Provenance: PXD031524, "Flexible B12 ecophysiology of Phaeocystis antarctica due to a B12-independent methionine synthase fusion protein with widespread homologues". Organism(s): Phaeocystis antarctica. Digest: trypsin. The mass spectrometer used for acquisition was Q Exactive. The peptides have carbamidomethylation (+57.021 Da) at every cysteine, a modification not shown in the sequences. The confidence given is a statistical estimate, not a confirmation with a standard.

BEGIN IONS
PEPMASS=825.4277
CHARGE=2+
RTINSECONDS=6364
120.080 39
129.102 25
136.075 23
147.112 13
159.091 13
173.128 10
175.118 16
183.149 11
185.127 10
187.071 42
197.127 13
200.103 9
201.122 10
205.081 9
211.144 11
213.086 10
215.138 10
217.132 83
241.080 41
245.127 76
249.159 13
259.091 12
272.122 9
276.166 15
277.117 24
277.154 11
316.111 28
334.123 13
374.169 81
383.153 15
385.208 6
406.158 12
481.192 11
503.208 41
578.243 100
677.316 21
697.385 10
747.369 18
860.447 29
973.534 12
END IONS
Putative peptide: YLAQAEALLVPFEEG
ID confidence: high, 99%
Next best: n/a
Mods: none
Formula: C77H116N16O24
Theoretical neutral mass: 1648.8348 Da
Bond coverage: 8 of 14
Precursor neutral mass: 1648.841 Da
Order not fixed by the main ion series: Y1-L2, A3-A7, E14-G15
Annotation: 205.081: y2 +EG, 334.123: y3 +E, 481.192: y4 +F, 578.243: y5 +P, 677.316: y6 +V, 277.154: b2 +YL, 747.369: b7, 860.447: b8 +L, 973.534: b9 +L, 187.071: y2-H2O, 316.111: y3-H2O, 249.159: a2, 272.122: int. AEA, 374.169: int. PFE, 385.208: int. AEAL, 406.158: int. FEE, 503.208: int. PFEE, 120.080: Imm-F, 136.075: Imm-Y